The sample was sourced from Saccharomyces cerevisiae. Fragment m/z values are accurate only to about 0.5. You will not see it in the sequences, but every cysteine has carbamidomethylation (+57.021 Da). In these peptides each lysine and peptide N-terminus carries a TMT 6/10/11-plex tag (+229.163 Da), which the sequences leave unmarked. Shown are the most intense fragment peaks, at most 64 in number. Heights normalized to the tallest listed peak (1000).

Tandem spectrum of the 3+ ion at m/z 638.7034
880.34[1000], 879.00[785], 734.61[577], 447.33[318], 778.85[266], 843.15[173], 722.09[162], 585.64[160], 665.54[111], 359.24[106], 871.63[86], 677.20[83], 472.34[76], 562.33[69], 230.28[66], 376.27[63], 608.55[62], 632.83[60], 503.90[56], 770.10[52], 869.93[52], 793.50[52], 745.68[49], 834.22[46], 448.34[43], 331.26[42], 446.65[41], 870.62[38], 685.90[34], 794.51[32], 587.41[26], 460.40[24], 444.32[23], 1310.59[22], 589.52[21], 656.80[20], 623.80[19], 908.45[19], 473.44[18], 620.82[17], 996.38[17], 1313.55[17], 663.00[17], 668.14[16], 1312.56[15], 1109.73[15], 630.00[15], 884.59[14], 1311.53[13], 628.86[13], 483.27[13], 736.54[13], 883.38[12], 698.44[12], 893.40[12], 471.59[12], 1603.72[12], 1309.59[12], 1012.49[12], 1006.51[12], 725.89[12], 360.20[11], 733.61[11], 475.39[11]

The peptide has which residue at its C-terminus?
Lysine, symbol K.

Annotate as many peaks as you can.
376.27 y1, 447.33 y2, 562.33 y3, 460.40 y4(2+), 503.90 y5(2+), 585.64 y6(2+), 665.54 y7(2+), 722.09 y8(2+), 778.85 y9(2+), 359.24 b1, 472.34 b2, 908.45 b5, 677.20 b7(2+), 734.61 b8(2+), 331.26 a1, 444.32 a2, 632.83 precursor-H2O(3+), 360.20 b1+i, 448.34 y2+i, 473.44 b2+i

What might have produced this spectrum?
EILCYSKDAK
ID confidence: 99%
Other candidates: n/a

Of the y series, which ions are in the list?
y1, y2, y3, y4, y5, y6, y7, y8 and y9.

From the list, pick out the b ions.
b1, b2, b5, b7 and b8.

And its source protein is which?
Fatty acid synthase subunit alpha (FAS2, P19097), residues 77 to 86.